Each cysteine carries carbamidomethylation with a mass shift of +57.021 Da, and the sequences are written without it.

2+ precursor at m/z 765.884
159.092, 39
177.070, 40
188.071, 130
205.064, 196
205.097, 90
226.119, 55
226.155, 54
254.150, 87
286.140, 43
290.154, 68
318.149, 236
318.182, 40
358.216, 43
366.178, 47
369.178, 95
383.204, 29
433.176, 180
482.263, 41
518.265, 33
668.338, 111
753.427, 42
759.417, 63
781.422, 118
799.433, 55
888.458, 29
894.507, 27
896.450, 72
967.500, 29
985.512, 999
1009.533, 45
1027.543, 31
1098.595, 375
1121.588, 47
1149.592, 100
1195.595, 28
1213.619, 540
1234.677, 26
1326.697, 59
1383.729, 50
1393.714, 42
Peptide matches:
  M[Oxidation]GIDLPERVGELW (high, 99%)
Intensity explained: 78%; Backbone bonds with an ion: 9 of 12; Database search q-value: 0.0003; Species: Caenorhabditis elegans
Peaks accounted for:
ion	m/z
y1	205.097
y2	318.182
y6	759.417
y7	888.458
y8	985.512
y9	1098.595
y10	1213.619
y12	1383.729
b2	205.064
b3	318.149
b4	433.176
y8-H2O	967.500
b3-CH4SO	254.150
b4-CH4SO	369.178
b5-CH4SO	482.263
b11-CH4SO	1149.592
a2	177.070
a3	290.154
internal GID	286.140
internal PER	383.204
internal PERVGE	668.338
immonium W	159.092

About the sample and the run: The biological source of the sample is Caenorhabditis elegans. Sample details: strain: syp-4::ha(ie29); gfp::cosa-1(meIs8); genotype: HA-tagged SYP-4, GFP-tagged COSA-1; material: meiotic nuclei from germline; time: young adult (48 hours after L1); medium: peptone-enriched nematode growth medium with E. coli OP50; treatment: bait: anti-HA antibody (SYP-4::HA); extract: anti-HA immunoprecipitation, in-gel digestion. Enzyme: chymotrypsin.